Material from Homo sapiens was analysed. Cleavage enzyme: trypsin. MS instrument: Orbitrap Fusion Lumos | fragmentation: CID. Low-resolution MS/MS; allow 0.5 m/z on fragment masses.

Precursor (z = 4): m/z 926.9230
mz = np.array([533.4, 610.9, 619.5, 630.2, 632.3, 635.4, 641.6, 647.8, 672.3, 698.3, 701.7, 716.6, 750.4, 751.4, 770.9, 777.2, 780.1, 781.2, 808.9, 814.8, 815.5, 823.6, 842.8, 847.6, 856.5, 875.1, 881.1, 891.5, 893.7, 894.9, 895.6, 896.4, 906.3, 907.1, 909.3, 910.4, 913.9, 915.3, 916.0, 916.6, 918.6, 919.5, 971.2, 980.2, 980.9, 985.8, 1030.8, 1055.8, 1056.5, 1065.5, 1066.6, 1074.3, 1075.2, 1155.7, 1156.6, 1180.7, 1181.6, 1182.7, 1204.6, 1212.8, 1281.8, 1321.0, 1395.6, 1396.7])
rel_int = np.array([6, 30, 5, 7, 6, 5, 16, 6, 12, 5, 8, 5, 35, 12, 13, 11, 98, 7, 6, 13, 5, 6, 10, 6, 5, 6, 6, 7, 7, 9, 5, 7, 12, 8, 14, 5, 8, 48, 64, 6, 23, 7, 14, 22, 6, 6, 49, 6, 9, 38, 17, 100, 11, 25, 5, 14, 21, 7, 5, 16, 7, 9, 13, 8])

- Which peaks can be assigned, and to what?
  619.5 y3, 893.7 y5, 915.3 y12++, 980.2 y13++, 1030.8 y14++, 1074.3 y15++, 1155.7 y16++, 770.9 y16+++, 1212.8 y17++, 842.8 y18+++, 1321.0 y19++, 635.4 b3, 750.4 b4, 847.6 b5, 918.6 b6, 1065.5 b7, 1180.7 b8, 1281.8 b9, 641.6 b9++, 1395.6 b10, 780.1 b11++, 971.2 y13-H2O++, 751.4 b4 iso1, 919.5 b6 iso1, 1066.6 b7 iso1, 1396.7 b10 iso1

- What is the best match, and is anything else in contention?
  (tmt)-YLEDPAFDTNYSTEPC(cam)WQYSDHHENK(tmt)
Confidence: very strong, 99%

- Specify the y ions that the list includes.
  y3, y5, y12, y13, y14, y15, y16, y17, y18 and y19.

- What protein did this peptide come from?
  Mitogen-activated protein kinase 6 (MAPK6, Q16659), residues 409 to 434.

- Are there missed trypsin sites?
  The peptide contains none.